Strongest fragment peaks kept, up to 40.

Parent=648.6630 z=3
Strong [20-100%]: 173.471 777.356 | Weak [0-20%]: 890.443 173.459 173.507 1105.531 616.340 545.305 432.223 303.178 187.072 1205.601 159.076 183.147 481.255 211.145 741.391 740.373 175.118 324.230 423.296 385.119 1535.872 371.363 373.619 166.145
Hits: {"GEETPIIVGSALC(cm)ALEQR": "99%"}
Mods: carboxymethylation on C13; Elemental formula: C82H138N22O30S; Intensity explained: 35%; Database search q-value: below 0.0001; Precursor neutral mass: 1942.967 Da
Annotated peaks: 159.076 (a2+); 175.118 (y1+); 187.072 (b2+); 303.178 (y2+); 324.230 (int(PII)); 423.296 (int(PIIV)); 432.223 (y3+); 545.305 (y4+); 616.340 (y5+); 777.356 (y6+); 890.443 (y7+); 1105.531 (y10+)

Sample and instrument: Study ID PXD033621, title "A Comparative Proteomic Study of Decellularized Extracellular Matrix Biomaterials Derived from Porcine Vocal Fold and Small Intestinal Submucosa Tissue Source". The biological material was derived from Sus scrofa. Recorded for this sample: material: vocal fold; treatment: decellularized. The sample was digested using trypsin. Spectra were acquired on Orbitrap Fusion.